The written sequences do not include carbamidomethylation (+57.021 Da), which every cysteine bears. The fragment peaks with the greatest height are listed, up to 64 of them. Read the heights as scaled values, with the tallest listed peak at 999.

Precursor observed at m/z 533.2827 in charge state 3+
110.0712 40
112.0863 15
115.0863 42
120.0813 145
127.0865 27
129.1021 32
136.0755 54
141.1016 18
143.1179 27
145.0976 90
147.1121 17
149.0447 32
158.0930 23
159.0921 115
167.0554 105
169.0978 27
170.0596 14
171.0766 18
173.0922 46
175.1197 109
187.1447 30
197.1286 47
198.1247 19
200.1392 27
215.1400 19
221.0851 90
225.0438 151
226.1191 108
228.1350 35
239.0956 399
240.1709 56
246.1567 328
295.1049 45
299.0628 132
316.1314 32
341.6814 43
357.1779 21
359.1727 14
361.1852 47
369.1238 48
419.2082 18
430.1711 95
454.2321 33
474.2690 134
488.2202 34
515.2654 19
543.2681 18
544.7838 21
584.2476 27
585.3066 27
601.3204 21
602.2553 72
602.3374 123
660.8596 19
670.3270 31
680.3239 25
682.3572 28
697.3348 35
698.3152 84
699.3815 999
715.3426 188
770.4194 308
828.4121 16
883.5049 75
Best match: TAWENIIAPQLDAR, almost certain
Mods: none
Formula: C71H112N20O22
Calculated mass: 1596.8260 Da
Precursor error: +0.2 ppm
Bond coverage: 11 of 13
From protein: Molybdenum cofactor biosynthesis protein B (moaB, A0A330G742)
Protein positions: 145-158
Species: Enterobacter cloacae
Observed mass: 1596.826 Da
Labelled peaks:
ion	m/z
Imm-R-NH3	112.0863
internal AP-CO	141.1016
a_2	145.0976
y_1-NH3	158.0930
Imm-W	159.0921
internal AP	169.0978
b_2	173.0922
y_1	175.1197
internal PQ-CO	198.1247
internal NI-CO	200.1392
internal PQ	226.1191
internal NI	228.1350
y_2	246.1567
internal WE	316.1314
y_6-NH3++	341.6814
internal ENI	357.1779
b_3	359.1727
y_3	361.1852
internal WEN	430.1711
internal PQLD	454.2321
y_4	474.2690
b_4	488.2202
b_5-H2O	584.2476
y_5-NH3	585.3066
b_5	602.2553
y_6-NH3	682.3572
b_6-H2O	697.3348
b_6-NH3	698.3152
y_6	699.3815
b_6	715.3426
y_7	770.4194
y_8	883.5049

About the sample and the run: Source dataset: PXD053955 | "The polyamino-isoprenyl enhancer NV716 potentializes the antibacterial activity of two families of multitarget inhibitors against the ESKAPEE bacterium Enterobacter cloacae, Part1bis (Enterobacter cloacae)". The sample under study is from Enterobacter cloacae. Protease used: trypsin. Instrument = Q Exactive Plus. The software merged each recognised isotope cluster into one peak at charge 1.